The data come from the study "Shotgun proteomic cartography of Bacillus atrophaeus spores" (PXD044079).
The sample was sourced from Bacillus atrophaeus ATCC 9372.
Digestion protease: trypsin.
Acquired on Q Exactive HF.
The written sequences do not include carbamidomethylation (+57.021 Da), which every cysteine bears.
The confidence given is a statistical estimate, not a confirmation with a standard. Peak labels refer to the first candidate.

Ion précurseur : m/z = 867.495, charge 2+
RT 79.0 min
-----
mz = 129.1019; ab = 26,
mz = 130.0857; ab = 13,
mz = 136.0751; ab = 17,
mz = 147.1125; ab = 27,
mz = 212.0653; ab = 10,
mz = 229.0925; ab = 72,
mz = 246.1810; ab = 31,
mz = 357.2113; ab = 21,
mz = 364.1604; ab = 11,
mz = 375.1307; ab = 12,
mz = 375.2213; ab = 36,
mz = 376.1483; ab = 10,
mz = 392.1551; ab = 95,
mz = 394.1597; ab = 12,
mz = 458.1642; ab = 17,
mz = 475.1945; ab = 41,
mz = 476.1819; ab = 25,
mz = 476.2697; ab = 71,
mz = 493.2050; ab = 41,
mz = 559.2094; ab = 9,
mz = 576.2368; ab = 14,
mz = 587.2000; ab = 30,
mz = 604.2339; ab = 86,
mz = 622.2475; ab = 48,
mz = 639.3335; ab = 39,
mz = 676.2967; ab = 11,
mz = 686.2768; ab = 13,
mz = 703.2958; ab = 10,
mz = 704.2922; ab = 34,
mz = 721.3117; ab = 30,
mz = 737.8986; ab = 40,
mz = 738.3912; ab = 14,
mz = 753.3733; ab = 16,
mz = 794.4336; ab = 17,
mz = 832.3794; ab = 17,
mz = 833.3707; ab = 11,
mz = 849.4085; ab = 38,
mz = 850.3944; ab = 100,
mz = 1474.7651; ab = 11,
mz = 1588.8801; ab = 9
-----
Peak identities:
147.11,y1
1474.77,b13
737.90,b13^2
794.43,b14^2
129.10,y1-H2O
130.09,y1-NH3
1588.88,y14-NH3
136.08,immonium Y
Sequence: KGIEISERDVIYAIK (0.60)
Neutral mass: 1732.975 Da